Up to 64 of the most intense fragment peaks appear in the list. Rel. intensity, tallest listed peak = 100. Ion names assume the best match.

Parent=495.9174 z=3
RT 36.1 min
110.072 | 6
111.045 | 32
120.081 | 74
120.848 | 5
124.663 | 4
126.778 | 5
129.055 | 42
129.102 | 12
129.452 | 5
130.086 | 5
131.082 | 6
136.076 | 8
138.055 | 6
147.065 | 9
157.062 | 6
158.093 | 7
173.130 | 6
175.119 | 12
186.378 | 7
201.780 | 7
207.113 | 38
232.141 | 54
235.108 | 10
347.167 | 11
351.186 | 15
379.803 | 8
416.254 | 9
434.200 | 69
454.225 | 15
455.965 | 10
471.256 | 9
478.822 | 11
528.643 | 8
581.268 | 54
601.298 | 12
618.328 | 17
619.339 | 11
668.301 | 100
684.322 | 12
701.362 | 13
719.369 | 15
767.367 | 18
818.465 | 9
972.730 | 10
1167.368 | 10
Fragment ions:
* 175.119 = y1 +R
* 232.141 = y2 +G
* 347.167 = y3 +D
* 434.200 = y4 +S
* 581.268 = y5 +F
* 668.301 = y6 +S
* 767.367 = y7 +V
* 471.256 = b4
* 618.328 = b5 +F
* 719.369 = b6 +T
* 158.093 = y1-NH3
* 454.225 = b4-NH3
* 601.298 = b5-NH3
* 701.362 = b6-H2O
* 351.186 = b6-H2O++
* 207.113 = SF-CO internal
* 235.108 = SF internal
* 120.081 = immonium F
Likeliest peptide: KVENFTVSFSDGR
Confidence in the match: near certain
Alternatives: -
Calculated mass: 1484.7260 Da
Intensity explained: 67%
Cleavages seen: 9 of 12
From protein: Abnormal spindle-like microcephaly-associated protein (ASPM, Q8IZT6)
Residues: 1130-1142
Protein's organism: Homo sapiens
Neutral mass: 1484.730 Da
Stretches of unproven order: K1-N4

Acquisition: Sampled organism(s): Homo sapiens. Enzymatic digestion was performed using trypsin. MS2 fragmentation method: HCD.